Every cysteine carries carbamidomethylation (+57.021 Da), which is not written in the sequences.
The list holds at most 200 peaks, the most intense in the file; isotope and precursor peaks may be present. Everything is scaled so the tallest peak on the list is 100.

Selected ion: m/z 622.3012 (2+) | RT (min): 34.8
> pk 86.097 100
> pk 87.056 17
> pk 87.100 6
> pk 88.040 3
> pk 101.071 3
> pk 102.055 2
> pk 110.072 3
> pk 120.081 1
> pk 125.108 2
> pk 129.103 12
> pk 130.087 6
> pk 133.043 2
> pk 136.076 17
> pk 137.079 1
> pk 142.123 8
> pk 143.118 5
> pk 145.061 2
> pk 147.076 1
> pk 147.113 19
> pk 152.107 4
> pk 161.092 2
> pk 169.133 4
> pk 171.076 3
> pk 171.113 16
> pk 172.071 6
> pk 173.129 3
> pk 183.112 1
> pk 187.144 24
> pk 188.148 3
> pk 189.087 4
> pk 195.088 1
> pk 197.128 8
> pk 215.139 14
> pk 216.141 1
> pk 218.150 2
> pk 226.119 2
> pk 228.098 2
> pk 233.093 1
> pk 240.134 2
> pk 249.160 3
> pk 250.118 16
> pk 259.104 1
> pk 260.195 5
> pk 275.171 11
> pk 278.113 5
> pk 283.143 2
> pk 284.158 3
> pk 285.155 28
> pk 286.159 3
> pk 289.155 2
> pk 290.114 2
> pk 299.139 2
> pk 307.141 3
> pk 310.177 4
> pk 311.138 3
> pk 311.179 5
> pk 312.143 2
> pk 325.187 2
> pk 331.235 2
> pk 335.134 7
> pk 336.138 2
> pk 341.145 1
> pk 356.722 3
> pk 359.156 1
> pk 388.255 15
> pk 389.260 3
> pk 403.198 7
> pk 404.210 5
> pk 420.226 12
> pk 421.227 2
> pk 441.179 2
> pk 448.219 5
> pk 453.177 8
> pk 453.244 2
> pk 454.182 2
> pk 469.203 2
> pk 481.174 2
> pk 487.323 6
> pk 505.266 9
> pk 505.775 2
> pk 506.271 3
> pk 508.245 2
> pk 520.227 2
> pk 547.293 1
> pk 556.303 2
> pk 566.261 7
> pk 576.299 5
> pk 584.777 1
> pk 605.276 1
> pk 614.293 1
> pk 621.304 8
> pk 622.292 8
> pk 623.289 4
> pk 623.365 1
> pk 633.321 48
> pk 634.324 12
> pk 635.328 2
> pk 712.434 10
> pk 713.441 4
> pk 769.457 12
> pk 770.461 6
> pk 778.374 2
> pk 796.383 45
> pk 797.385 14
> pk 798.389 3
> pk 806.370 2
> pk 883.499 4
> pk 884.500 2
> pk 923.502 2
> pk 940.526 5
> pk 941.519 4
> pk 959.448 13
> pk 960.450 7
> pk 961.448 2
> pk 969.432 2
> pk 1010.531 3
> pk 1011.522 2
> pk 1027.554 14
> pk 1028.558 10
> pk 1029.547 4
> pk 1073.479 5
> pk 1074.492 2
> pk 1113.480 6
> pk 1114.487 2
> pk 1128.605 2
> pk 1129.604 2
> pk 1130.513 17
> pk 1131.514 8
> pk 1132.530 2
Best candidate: IGNYYGATEGAK - 0.99
Mods: none; Calculated monoisotopic mass: 1242.5881 Da; Matched intensity: 60%; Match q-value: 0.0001; Order not shown by the fragments: none
Fragment matches:
m/z 86.097: imm(L/I)
m/z 633.321: y7
m/z 796.383: y8
m/z 285.155: b3
m/z 147.113: y1
m/z 136.076: imm(Y)
m/z 87.056: imm(N)
m/z 1130.513: y11
m/z 250.118: int. NY-CO
m/z 171.113: b2
m/z 797.385: y8 13C
m/z 959.448: y9
m/z 634.324: y7 13C
m/z 420.226: a4
m/z 129.103: y1-H2O
m/z 275.171: y3
m/z 505.266: y5
m/z 1131.514: y11 13C
m/z 960.450: y9 13C
m/z 335.134: int. GNY
m/z 130.087: y1-NH3
m/z 1113.480: y11-NH3
m/z 87.100: imm(L/I) 13C
m/z 172.071: int. GN
m/z 448.219: b4
m/z 143.118: a2
m/z 576.299: y6
m/z 404.210: y4
m/z 278.113: int. NY
m/z 286.159: b3 13C
m/z 798.389: y8 13C2
m/z 506.271: y5 13C
m/z 1114.487: y11-NH3 13C
m/z 635.328: y7 13C2
m/z 218.150: y2
m/z 969.432: b9
m/z 421.227: a4 13C
m/z 778.374: y8-H2O
m/z 336.138: int. GNY 13C
m/z 441.179: int. NYY
m/z 961.448: y9 13C2
m/z 102.055: imm(E)
m/z 137.079: imm(Y) 13C
m/z 359.156: int. GATE

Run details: Organism of origin: Giardia lamblia ATCC 50803. Sample details: material: trophozoite cells; medium: TYI-S-33; strain: WB-C6; genotype: parental, metronidazole sensitive. Proteolytic enzyme: trypsin. The fragmentation method was HCD, and the measurements were made on Q Exactive Plus.